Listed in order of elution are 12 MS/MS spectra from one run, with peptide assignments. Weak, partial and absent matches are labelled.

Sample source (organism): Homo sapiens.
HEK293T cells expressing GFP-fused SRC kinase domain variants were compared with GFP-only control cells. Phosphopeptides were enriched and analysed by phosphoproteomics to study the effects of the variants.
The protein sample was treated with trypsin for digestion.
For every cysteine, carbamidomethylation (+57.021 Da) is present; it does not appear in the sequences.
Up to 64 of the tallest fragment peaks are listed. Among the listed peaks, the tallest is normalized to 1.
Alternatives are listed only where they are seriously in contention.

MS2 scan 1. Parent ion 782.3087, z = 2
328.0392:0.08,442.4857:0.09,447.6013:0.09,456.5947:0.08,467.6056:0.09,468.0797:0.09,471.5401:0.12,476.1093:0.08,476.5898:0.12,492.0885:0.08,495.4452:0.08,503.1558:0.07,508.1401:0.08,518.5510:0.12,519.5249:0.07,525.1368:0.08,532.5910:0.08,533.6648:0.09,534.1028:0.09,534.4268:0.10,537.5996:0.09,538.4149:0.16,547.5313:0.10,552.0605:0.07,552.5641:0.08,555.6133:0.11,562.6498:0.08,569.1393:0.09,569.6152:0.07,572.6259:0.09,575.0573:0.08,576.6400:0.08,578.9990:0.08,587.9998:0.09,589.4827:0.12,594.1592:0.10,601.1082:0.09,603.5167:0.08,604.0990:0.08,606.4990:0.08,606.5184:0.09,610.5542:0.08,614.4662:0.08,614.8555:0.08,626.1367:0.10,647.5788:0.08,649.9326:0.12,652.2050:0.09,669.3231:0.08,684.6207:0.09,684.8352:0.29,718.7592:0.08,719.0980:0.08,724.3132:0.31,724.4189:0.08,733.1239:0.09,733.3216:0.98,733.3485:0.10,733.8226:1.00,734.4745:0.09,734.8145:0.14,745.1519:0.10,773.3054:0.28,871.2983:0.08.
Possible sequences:
* DTSRS[Phospho]DES[Phospho]PKPGK [0.25]
* DTS[Phospho]RSDES[Phospho]PKPGK [0.25]
* DT[Phospho]SRSDES[Phospho]PKPGK [0.10]
* other [0.40]
Localization is not certain.
Assignments, assuming the first: parent-H3PO4++ (733.3216) | parent-H3PO4++ 13C (733.8226) | parent-H2O++ (773.3054) | b7+ (871.2983)

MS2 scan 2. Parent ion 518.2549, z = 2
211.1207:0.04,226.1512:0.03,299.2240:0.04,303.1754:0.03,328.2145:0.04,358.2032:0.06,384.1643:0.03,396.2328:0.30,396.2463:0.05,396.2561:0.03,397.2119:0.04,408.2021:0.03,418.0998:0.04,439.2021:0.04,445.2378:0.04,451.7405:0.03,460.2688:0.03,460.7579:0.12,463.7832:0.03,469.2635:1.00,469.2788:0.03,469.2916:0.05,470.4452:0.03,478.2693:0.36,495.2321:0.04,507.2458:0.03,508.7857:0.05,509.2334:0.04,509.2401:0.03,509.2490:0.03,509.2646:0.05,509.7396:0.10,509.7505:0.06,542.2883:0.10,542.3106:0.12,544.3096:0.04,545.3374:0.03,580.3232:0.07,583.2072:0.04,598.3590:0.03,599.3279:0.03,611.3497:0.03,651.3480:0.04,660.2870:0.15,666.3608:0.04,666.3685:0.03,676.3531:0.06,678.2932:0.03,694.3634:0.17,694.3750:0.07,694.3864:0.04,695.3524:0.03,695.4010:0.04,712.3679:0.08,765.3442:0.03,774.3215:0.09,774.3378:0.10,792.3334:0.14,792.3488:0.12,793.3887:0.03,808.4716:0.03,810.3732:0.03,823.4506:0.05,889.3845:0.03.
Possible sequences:
* RAVS[Phospho]PSNPK [0.85]
* other [0.15]
Assignments: y2-H2O+ (226.1512) | y3+ (358.2032) | b4-H3PO4+ (396.2328) | y4+ (445.2378) | parent-H3PO4++ (469.2635) | parent-H2O++ (509.2490) | parent-NH3++ (509.7396) | y5+ (542.2883) | b6-H2O+ (660.2870) | b6+ (678.2932) | b7-H3PO4+ (694.3634) | b7-H2O+ (774.3215) | b7+ (792.3334) | b8+ (889.3845)

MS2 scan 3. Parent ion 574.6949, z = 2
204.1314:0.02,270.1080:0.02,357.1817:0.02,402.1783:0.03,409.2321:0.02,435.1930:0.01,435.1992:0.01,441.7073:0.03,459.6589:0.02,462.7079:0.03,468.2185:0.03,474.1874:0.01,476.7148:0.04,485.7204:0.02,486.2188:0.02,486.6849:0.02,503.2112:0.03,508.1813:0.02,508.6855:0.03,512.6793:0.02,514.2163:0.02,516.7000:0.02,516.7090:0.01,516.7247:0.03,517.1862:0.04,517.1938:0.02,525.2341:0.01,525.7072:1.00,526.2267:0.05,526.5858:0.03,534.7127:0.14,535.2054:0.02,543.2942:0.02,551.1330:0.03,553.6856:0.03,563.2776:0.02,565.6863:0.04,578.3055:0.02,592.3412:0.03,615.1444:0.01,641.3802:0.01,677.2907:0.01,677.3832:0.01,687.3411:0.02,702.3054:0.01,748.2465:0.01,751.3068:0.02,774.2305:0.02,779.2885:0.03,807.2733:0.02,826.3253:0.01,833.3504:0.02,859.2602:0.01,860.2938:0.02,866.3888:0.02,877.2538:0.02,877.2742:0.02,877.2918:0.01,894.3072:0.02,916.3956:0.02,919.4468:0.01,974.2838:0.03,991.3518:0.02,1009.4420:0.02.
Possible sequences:
* RDYS[Phospho]Y[Phospho]ER [0.85]
* other [0.15]
Assignments: b3+ (435.1992) | parent-H3PO4++ (525.7072) | parent-H2O++ (565.6863) | y5-H3PO4+ (779.2885) | y5+ (877.2538) | y6-H3PO4+ (894.3072) | b6+ (974.2838)

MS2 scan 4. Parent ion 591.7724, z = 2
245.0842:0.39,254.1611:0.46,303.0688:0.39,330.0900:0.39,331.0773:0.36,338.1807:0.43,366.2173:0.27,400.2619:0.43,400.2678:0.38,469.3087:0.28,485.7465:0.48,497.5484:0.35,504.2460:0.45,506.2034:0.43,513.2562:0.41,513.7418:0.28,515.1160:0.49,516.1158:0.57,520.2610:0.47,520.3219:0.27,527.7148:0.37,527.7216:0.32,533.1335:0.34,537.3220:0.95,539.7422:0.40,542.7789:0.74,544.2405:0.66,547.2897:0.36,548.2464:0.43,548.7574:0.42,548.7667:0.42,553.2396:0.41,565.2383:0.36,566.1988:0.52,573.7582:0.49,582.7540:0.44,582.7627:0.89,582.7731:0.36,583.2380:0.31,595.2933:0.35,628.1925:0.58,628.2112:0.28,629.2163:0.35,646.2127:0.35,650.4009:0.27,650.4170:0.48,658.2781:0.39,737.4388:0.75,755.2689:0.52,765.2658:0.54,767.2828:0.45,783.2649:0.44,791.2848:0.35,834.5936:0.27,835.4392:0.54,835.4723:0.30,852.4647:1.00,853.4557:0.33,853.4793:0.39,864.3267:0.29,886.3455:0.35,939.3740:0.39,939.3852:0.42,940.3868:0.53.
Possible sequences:
* SY[Phospho]DSLHRPK [0.98]
Assignments: a2+ (303.0688) | int(SLH) (338.1807) | y3+ (400.2678) | b4-H2O+ (515.1160) | b4+ (533.1335) | y4+ (537.3220) | y8-NH3++ (539.7422) | parent-H3PO4++ (542.7789) | y8++ (548.2464) | parent-H2O++ (582.7627) | b5-H2O+ (628.1925) | b5+ (646.2127) | y5+ (650.4170) | y6+ (737.4388) | b6-H2O+ (765.2658) | b6+ (783.2649) | y7-NH3+ (835.4392) | y7+ (852.4647) | b7+ (939.3740)

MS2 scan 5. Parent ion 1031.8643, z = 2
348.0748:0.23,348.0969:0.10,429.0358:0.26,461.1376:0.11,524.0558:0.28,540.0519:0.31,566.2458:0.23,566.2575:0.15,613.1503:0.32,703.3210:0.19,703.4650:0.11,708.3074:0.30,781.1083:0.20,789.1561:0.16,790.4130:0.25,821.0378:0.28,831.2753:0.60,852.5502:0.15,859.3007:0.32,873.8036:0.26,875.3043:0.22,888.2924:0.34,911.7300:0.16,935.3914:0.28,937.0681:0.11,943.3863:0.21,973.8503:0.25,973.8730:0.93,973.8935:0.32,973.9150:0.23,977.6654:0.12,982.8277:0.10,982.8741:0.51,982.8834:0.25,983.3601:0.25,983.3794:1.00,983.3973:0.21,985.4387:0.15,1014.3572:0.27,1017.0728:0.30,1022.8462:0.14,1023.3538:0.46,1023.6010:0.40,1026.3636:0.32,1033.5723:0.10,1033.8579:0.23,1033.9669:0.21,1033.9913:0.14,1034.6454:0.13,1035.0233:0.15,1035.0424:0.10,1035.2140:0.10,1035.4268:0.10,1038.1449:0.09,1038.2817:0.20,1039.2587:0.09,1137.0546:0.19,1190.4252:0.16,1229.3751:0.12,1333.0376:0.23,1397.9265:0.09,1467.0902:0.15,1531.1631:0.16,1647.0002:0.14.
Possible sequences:
* VTSDYHS[Phospho]GSSSS[Phospho]DEETSK [0.45]
* VTSDYHS[Phospho]GSSS[Phospho]SDEETSK [0.10]
* VTSDYHS[Phospho]GSS[Phospho]SSDEETSK [0.10]
* VTSDYHS[Phospho]GSSSSDEETS[Phospho]K [0.05]
* other [0.30]
Localization is not certain.
Assignments, assuming the first: b5+ (566.2458) | y6+ (708.3074) | y7+ (875.3043) | y15++ (888.2924) | parent-H3PO4++ (982.8741) | parent-H3PO4++ 13C (983.3794) | b9+ (1014.3572) | parent-NH3++ (1023.3538)

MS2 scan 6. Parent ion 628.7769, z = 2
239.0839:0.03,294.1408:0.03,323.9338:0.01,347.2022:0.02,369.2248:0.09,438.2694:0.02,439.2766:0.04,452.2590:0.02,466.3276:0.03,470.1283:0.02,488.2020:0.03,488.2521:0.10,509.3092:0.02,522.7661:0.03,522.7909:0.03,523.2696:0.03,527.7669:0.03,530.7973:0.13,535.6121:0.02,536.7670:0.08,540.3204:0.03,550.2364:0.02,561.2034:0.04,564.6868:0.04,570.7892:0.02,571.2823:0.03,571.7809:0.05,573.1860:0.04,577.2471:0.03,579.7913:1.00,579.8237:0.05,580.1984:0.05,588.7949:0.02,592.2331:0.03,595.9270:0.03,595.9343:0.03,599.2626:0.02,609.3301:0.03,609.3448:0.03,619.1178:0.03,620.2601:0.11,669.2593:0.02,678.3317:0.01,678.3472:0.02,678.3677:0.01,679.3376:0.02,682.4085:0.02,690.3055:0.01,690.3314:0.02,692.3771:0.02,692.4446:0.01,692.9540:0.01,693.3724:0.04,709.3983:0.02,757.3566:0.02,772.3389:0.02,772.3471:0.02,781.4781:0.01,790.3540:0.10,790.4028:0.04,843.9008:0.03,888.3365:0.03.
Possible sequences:
* NS[Phospho]PVTKT[Phospho]PPR [0.99]
Assignments: y3+ (369.2248) | y4-H3PO4+ (452.2590) | y8++ (488.2521) | y9-H3PO4++ (522.7661) | y9-H3PO4++ 13C (523.2696) | y4+ (550.2364) | b5-H2O+ (561.2034) | parent-H3PO4++ (579.7913) | b6-H3PO4+ (609.3301) | parent-NH3++ (620.2601) | y5+ (678.3317) | b7-H3PO4+ (790.3540) | b7+ (888.3365)

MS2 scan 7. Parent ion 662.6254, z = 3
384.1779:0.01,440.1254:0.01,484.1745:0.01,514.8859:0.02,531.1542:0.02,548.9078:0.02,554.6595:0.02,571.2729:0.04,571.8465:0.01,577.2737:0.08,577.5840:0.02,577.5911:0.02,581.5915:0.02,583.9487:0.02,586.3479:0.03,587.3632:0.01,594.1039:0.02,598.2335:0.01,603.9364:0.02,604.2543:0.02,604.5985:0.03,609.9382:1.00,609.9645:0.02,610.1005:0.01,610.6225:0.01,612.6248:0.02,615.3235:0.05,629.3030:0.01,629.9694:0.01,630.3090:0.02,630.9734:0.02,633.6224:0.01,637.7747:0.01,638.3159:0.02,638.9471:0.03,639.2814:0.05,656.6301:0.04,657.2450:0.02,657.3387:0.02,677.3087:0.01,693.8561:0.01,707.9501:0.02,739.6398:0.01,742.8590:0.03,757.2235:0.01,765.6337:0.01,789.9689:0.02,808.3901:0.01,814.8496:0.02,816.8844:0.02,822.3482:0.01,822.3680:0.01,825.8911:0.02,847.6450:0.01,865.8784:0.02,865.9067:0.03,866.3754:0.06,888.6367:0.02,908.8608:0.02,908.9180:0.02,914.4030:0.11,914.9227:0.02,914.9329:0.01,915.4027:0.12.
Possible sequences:
* ASPSCSS[Phospho]PTRDSSGVPVSK [0.55]
* ASPSCS[Phospho]SPTRDSSGVPVSK [0.20]
* ASPS[Phospho]CSSPTRDSSGVPVSK [0.10]
* other [0.15]
Localization is not certain.
Assignments, assuming the first: y16+++ (577.5840) | y6+ (586.3479) | y17+++ (609.9382) | y12++ (615.3235) | parent-H3PO4+++ (629.9694) | parent-H3PO4+++ 13C (630.3090) | y18+++ (638.9471) | y18+++ 13C (639.2814) | parent-H2O+++ (656.6301) | b12++ (657.2450) | b7+ (757.2235) | y16-H3PO4++ (816.8844) | y15++ (822.3680) | y16++ (865.8784) | y18-H3PO4++ (908.9180) | y17++ (914.4030)

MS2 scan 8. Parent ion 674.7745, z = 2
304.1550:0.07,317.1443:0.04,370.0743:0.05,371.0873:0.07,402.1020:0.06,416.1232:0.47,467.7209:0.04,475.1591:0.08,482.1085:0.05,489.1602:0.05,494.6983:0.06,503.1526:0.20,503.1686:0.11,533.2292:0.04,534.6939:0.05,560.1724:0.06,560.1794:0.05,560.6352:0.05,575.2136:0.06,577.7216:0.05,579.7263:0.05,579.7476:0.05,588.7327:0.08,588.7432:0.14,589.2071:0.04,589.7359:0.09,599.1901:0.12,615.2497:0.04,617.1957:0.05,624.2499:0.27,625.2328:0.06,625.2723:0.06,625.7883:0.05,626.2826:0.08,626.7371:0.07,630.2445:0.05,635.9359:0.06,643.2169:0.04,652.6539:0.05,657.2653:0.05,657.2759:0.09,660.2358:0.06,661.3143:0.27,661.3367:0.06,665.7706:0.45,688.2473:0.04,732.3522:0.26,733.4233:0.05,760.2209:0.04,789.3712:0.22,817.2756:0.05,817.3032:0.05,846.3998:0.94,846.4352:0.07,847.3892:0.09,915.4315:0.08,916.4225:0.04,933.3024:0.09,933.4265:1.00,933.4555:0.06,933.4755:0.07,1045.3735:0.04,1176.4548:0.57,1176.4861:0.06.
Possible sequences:
* TAY[Phospho]SGGAEDLER [0.99]
Assignments: b3+ (416.1232) | a4+ (475.1591) | b4+ (503.1526) | b5+ (560.1724) | y10-H2O++ (579.7263) | y10++ (588.7327) | b6-H2O+ (599.1901) | y11-H2O++ (615.2497) | b6+ (617.1957) | y11++ (624.2499) | parent-H3PO4++ (625.7883) | y5+ (661.3143) | parent-H2O++ (665.7706) | y6+ (732.3522) | y7+ (789.3712) | b8+ (817.2756) | y8+ (846.3998) | y9+ (933.4265) | y10+ (1176.4548)

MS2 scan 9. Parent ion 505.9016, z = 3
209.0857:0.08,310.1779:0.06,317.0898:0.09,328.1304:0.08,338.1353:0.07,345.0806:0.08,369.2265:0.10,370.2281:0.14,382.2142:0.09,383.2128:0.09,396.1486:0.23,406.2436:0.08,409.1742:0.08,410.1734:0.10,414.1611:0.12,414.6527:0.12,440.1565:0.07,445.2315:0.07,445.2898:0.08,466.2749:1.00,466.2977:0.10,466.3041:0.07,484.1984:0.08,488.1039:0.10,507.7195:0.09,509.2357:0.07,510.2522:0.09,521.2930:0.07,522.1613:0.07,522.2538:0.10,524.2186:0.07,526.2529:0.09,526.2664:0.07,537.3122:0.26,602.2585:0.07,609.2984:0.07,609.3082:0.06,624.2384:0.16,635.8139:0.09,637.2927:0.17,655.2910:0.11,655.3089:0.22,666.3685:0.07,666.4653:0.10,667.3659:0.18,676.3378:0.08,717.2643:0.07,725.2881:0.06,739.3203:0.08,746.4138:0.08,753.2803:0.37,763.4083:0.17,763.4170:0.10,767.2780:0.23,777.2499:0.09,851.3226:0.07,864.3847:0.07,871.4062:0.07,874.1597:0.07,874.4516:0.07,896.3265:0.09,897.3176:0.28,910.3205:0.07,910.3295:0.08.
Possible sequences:
* LQS[Phospho]SQEPEAPPPR [0.50]
* LQSS[Phospho]QEPEAPPPR [0.45]
Localization is not certain.
Assignments, assuming the first: y3+ (369.2265) | y7++ (382.2142) | y4+ (466.2749) | b5-H3PO4+ (526.2664) | y5+ (537.3122) | b5+ (624.2384) | b6-H3PO4+ (655.3089) | y6+ (666.3685) | a6+ (725.2881) | b6+ (753.2803) | y7+ (763.4083) | y8-H2O+ (874.4516)

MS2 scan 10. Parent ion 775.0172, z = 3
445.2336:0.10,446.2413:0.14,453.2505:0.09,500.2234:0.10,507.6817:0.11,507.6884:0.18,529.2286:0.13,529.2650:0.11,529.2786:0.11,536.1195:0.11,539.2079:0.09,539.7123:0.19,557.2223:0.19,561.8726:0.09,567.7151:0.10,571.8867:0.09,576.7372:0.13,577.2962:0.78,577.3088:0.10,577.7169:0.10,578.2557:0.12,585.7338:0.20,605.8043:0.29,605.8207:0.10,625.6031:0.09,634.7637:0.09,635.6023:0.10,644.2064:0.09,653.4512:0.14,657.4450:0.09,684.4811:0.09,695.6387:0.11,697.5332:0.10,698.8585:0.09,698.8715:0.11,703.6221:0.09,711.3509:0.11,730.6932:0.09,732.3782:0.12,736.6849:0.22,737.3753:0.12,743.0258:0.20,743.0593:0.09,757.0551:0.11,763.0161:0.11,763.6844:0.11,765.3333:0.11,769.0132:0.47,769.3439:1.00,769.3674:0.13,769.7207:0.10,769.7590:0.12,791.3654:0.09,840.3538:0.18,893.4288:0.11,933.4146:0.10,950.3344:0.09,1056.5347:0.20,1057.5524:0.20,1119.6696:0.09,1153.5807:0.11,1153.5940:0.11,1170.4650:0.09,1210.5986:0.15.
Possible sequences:
* QLS[Phospho]HDHESVGPPSLDAQPNSK [0.80]
* QLSHDHES[Phospho]VGPPSLDAQPNSK [0.05]
Localization is not certain.
Assignments, assuming the first: y4+ (445.2336) | b8++ (507.6884) | b9++ (557.2223) | b10-H2O++ (576.7372) | y11++ (577.2962) | b10++ (585.7338) | y12++ (605.8043) | b5-NH3+ (644.2064) | y14++ (698.8585) | parent-H2O+++ (769.0132) | parent-NH3+++ (769.3439) | b15-H3PO4++ (791.3654) | b15++ (840.3538) | y10+ (1056.5347) | y11+ (1153.5807) | b10+ (1170.4650) | y12+ (1210.5986)

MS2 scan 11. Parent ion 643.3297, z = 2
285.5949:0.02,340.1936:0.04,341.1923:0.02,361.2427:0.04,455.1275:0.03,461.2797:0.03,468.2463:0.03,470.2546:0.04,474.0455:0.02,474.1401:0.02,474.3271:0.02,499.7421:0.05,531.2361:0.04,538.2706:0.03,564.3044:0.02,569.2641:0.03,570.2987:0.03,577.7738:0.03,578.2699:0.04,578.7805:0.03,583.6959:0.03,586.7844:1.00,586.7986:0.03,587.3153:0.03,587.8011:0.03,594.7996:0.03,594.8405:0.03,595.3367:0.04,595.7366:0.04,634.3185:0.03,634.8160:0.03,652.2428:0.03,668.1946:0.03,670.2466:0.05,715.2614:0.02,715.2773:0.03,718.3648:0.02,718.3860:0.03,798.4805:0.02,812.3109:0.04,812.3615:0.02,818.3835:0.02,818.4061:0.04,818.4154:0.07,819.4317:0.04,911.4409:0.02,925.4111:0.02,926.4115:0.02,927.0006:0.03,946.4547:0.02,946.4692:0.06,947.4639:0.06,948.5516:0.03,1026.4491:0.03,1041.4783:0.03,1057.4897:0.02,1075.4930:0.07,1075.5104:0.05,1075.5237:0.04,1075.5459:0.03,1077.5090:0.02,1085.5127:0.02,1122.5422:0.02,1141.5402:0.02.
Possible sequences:
* IPEQTY[Phospho]ITLK [0.98]
Assignments: y3+ (361.2427) | b4+ (468.2463) | y4+ (474.3271) | y9-H2O++ (577.7738) | y9-NH3++ (578.2699) | y9++ (586.7844) | parent-H2O++ (634.3185) | parent-NH3++ (634.8160) | b6+ (812.3109) | y6+ (818.4061) | b7+ (925.4111) | y7+ (946.4692) | b8+ (1026.4491) | y8-H2O+ (1057.4897) | y8+ (1075.5104)

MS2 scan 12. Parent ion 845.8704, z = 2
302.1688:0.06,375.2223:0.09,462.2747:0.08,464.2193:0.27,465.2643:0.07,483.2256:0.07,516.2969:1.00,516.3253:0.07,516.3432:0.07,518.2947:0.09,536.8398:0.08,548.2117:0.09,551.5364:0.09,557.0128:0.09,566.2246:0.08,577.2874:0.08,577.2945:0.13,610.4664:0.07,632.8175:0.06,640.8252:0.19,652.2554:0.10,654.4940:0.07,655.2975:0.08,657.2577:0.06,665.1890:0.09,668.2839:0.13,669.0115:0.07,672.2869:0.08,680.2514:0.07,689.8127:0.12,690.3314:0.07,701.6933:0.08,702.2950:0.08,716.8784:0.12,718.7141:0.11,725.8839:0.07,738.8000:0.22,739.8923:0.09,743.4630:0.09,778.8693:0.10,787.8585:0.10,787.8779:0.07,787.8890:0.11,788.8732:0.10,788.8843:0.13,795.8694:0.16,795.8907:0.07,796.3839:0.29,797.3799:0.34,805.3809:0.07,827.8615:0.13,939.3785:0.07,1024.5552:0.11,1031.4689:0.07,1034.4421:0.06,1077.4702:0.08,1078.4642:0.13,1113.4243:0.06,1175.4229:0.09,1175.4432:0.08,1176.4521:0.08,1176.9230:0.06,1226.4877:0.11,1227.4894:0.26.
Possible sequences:
* TIS[Phospho]PSTS[Phospho]NNIPLMR [0.30]
* TIS[Phospho]PS[Phospho]TSNNIPLMR [0.30]
* TIS[Phospho]PST[Phospho]SNNIPLMR [0.15]
* TISPS[Phospho]TS[Phospho]NNIPLMR [0.05]
* other [0.20]
Localization is not certain.
Assignments, assuming the first: y4+ (516.2969) | b5-H2O+ (548.2117) | b5+ (566.2246) | y11++ (655.2975) | y12-H3PO4++ (689.8127) | y12++ (738.8000) | b10-H3PO4+ (1077.4702) | b10+ (1175.4432) | b10+ 13C (1176.4521)